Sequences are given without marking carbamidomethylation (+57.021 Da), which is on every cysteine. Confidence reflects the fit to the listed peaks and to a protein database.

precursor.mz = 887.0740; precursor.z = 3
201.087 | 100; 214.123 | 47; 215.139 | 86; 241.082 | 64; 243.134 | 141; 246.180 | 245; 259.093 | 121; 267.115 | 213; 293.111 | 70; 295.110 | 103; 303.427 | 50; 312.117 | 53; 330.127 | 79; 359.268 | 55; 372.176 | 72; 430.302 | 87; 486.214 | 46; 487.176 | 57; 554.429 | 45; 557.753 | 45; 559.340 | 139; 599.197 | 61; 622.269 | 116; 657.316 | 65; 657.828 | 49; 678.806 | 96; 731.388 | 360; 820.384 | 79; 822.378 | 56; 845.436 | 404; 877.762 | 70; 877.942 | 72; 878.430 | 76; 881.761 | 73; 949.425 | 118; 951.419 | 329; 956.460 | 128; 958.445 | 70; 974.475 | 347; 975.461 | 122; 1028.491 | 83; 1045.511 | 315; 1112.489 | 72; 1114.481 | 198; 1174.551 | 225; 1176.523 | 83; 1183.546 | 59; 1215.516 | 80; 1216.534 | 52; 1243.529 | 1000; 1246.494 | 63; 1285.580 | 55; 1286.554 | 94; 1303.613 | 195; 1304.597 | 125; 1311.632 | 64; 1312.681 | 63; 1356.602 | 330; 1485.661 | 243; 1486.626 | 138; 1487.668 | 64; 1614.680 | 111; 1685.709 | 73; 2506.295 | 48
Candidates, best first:
#1 MYLEREEYEIEEAENGDEAIVK	99%
Mods: none | Theoretical neutral mass: 2658.2007 Da | Source protein: Two-component response regulator (BATR1942_09440, A0ABM5LYA2) | Location: 24-45 | Species: Bacillus atrophaeus | Neutral mass: 2658.200 Da | Stretches of unproven order: M1-Y2, L3-E6, G16-D17, V21-K22
Interpreted peaks:
b9: 1243.529
y8: 845.436
y7: 731.388
y9: 974.475
b10: 1356.602
b7: 951.419
y10: 1045.511
y2: 246.180
b11: 1485.661
y11: 1174.551
a2: 267.115
b8: 1114.481
y12: 1303.613
LE internal: 243.134
y5: 559.340
y9-H2O: 956.460
EE internal: 259.093
b9^2: 622.269
b12: 1614.680
b2: 295.110
EA internal: 201.087
b10^2: 678.806
y12-NH3: 1286.554
y4: 430.302
LE-CO internal: 215.139
y10-NH3: 1028.491
EEA internal: 330.127
b13: 1685.709
EIE internal: 372.176
EY internal: 293.111
EE-H2O internal: 241.082
b6: 822.378
y12-H2O: 1285.580
y3: 359.268
EEA-H2O internal: 312.117
b8^2: 557.753

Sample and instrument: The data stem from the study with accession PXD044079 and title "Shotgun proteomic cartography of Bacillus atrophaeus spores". Taxonomy: Bacillus atrophaeus ATCC 9372. Sample details: strain: ATCC 9372; material: spores; extract: SDS-PAGE single band, trypsin digest. Peptides were produced with trypsin as the protease. Instrument of acquisition: Q Exactive HF.